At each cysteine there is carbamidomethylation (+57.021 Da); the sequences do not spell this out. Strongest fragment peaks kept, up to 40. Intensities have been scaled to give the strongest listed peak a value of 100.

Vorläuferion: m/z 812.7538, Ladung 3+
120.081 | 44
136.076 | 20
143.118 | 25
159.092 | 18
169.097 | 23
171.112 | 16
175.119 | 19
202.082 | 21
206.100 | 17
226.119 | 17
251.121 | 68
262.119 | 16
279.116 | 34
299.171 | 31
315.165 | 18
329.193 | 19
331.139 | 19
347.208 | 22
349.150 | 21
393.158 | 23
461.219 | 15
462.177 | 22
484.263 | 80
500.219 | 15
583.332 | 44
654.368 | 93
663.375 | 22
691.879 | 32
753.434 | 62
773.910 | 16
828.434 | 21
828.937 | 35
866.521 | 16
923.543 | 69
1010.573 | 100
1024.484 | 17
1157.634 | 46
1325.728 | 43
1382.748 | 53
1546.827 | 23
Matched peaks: 120.081 [imm. F], 136.076 [imm. Y], 143.118 [int. LG-CO], 169.097 [int. PA], 171.112 [int. LG], 175.119 [y1+], 202.082 [int. NS], 226.119 [int. GPA], 251.121 [a2+], 262.119 [int. FN], 279.116 [b2+], 299.171 [int. GIQ], 315.165 [int. NSL], 329.193 [y3-H2O+], 331.139 [int. FNS-H2O], 347.208 [y3+], 349.150 [int. FNS], 393.158 [b3+], 462.177 [b4-H2O+], 484.263 [y4+], 583.332 [y5+], 654.368 [y6+], 663.375 [y13++], 691.879 [y14++], 753.434 [y7+], 828.434 [y16-H2O++], 828.937 [y16-NH3++], 866.521 [y8+], 923.543 [y9+], 1010.573 [y10+], 1157.634 [y11+], 1325.728 [y13+], 1382.748 [y14+]
Peptide matches:
  MFNSLGIQYGPAFSGLVAVHTAR, high, 99%
Modified residues: none | Calculated monoisotopic mass: 2435.2420 Da | Precursor mass error: -1.0 ppm | Matched intensity: 91% | Bond coverage: 14 of 22 | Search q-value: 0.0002 | Protein match: Mycolipanoate synthase (msl3, A0A089QRB9) | Protein positions: 1044-1066 | Organism: Mycobacterium tuberculosis | Neutral mass: 2435.240 Da

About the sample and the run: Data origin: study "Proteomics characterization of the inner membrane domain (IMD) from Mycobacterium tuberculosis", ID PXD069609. This sample is of Mycobacterium tuberculosis TBR27 origin. Cleaved with trypsin. Mass spectrometer used: Q Exactive.